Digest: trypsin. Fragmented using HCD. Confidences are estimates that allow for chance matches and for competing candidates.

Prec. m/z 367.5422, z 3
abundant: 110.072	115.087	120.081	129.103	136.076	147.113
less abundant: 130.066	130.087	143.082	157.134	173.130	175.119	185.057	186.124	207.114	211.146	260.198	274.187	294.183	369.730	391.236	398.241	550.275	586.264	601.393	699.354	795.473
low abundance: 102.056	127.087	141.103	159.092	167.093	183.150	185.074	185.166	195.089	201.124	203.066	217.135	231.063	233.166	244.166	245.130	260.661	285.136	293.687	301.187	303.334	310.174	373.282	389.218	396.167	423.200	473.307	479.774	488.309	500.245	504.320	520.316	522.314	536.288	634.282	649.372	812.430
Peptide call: AAYGHLDLLK
Confidence: 99%
Explained intensity: 42%; Specificity: one end was not made by the enzyme
Peak assignments:
* 110.072 = imm(H)
* 115.087 = a2
* 129.103 = y1-H2O
* 130.087 = y1-NH3
* 136.076 = imm(Y)
* 143.082 = b2
* 147.113 = y1
* 260.198 = y2
* 369.730 = y6++
* 373.282 = y3
* 398.241 = y7++
* 423.200 = int GHLD
* 479.774 = y8++
* 488.309 = y4
* 601.393 = y5
* 795.473 = y7